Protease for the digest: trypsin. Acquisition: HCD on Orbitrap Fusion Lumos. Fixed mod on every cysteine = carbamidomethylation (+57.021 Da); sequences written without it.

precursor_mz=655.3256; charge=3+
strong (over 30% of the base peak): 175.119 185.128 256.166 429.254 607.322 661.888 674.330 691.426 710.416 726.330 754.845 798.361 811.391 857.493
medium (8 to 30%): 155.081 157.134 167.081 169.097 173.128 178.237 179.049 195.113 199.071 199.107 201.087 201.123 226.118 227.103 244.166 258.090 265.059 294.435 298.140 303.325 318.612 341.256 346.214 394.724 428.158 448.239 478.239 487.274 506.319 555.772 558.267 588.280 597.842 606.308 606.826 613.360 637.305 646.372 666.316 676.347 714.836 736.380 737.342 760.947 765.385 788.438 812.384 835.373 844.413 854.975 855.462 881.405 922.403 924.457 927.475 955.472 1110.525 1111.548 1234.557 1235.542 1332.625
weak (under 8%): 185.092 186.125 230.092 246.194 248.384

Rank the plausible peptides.
#1 LAAISGPEDGEIHPEICR (0.99)

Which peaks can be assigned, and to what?
a2 157.134
y1 175.119
b2 185.128
b3 256.166
y3 448.239
y9²⁺ 555.772
y5 674.330
y12²⁺ 726.330
y13²⁺ 754.845
y14²⁺ 798.361
y6 811.391

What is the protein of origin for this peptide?
Regulator of G-protein signaling 7-binding protein (Rgs7bp, Q8BQP9), residues 106 to 123.

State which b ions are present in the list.
b2 and b3.